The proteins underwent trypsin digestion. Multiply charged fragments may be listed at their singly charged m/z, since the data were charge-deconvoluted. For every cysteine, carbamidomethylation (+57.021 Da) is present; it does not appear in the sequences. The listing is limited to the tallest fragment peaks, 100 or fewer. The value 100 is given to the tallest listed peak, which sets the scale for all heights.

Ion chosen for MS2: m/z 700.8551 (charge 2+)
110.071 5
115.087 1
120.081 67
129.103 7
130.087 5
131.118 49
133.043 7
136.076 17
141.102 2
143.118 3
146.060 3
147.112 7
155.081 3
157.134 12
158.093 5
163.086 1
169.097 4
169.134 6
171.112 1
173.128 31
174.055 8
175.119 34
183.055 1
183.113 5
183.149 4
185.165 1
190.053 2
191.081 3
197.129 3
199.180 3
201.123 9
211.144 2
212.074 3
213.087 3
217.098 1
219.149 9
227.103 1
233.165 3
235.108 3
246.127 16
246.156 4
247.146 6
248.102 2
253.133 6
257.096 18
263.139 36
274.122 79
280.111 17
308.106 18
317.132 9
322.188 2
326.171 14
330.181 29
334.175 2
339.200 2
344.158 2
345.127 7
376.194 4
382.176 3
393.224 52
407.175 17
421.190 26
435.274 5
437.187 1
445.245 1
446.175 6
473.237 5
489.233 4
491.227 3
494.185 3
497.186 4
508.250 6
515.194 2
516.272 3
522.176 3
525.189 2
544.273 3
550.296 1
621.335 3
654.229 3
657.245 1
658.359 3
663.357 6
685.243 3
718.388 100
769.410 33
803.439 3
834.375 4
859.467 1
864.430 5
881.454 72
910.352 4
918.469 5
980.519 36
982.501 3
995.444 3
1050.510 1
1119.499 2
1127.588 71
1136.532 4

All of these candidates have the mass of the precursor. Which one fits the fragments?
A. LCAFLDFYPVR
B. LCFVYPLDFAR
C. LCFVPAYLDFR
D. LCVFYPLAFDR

Option B.

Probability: 99%
Fragment matches: 120.08 = imm F; 133.04 = imm C(cam); 136.08 = imm Y; 158.09 = y1-NH3; 175.12 = y1; 183.15 = int PL-CO; 211.14 = int PL; 219.15 = int FV-CO; 246.13 = a2; 246.16 = y2; 247.15 = int FV; 263.14 = int VY; 274.12 = b2; 280.11 = int CF-CO; 308.11 = int CF; 326.17 = int PLD; 376.19 = y3-NH3; 393.22 = y3; 407.18 = int CFV; 421.19 = b3; 473.24 = int PLDF; 489.23 = int YPLD; 491.23 = y4-NH3; 508.25 = y4; 544.27 = int PLDFA; 621.34 = y5; 718.39 = y6; 864.43 = y7-NH3; 881.45 = y7; 980.52 = y8; 1127.59 = y9